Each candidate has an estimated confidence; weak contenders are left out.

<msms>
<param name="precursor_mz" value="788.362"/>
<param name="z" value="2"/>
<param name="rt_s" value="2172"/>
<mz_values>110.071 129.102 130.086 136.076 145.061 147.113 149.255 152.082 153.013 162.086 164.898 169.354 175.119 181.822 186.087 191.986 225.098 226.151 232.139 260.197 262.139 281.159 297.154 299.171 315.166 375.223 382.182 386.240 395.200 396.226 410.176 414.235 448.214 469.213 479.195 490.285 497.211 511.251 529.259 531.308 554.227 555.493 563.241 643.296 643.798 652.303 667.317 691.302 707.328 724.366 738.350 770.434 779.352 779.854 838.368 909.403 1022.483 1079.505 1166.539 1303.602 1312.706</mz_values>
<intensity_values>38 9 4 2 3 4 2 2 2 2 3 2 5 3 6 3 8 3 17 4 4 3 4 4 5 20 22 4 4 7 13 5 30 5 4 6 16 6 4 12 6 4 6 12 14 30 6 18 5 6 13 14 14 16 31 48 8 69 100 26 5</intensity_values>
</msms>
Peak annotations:
y1	175.119
y2	232.139
y4	448.214
y5	563.241
y6	691.302
y7	838.368
y8	909.403
y9	1022.483
y10	1079.505
y11	1166.539
y12	1303.602
y12++	652.303
b2	145.061
b4	410.176
b5	497.211
b6	554.227
b7	667.317
b8	738.350
y12-H2O++	643.296
y12-NH3++	643.798
y13-H2O++	707.328
b5-H2O	479.195
a4	382.182
a5	469.213
precursor-H2O++	779.352
precursor-NH3++	779.854
internal GQ	186.087
internal HS	225.098
internal HSGL	395.200
immonium H	110.071
Call: SGQHSGLAFQDSEGR
Assignment confidence: near certain
Runners-up: n/a
Mods: none | Chemical formula: C64H98N22O25 | Calculated monoisotopic mass: 1574.7073 Da | Explained intensity: 79% | Backbone bonds with an ion: 12 of 14 | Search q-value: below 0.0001 | Protein: Fascin (MEDL_43946, A0A8S3TBM3) | Residues: 219-233 | Protein's organism: Mytilus edulis | Order not fixed by the main ion series: S1-G2, S12-E13

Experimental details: The sample is from Mytilus edulis. Sample conditions: material: digestive gland mitochondria; extract: phosphoprotein enrichment; treatment: hypoxia-reoxygenation (10 min anoxia, 15 min reoxygenation). Protease used: trypsin. The measurements were made on Q Exactive.